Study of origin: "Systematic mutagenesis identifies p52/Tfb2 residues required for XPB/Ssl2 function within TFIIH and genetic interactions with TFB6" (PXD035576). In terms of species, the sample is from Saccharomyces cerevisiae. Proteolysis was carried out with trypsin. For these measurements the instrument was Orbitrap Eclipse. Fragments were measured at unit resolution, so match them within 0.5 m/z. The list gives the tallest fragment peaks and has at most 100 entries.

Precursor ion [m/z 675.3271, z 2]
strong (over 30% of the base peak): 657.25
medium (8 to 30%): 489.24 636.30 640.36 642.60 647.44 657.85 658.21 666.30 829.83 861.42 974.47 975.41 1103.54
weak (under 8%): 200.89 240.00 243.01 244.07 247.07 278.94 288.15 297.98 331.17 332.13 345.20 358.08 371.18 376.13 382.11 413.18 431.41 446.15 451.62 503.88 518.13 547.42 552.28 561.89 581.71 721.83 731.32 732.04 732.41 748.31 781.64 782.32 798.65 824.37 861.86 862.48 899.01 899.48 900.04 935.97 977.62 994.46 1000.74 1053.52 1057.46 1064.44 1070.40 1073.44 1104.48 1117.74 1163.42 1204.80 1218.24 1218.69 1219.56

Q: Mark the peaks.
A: 247.07 is y2 +DI, 376.13 is y3 +E, 489.24 is y4 +I, 748.31 is b6, 861.42 is b7 +I, 974.47 is b8 +I, 1103.54 is b9 +E, 1218.69 is b10 +D, 358.08 is y3-H2O, 666.30 is precursor-H2O++, 1104.48 is b9 13C

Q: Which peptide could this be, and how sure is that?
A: YEPTQEIIEDI 99%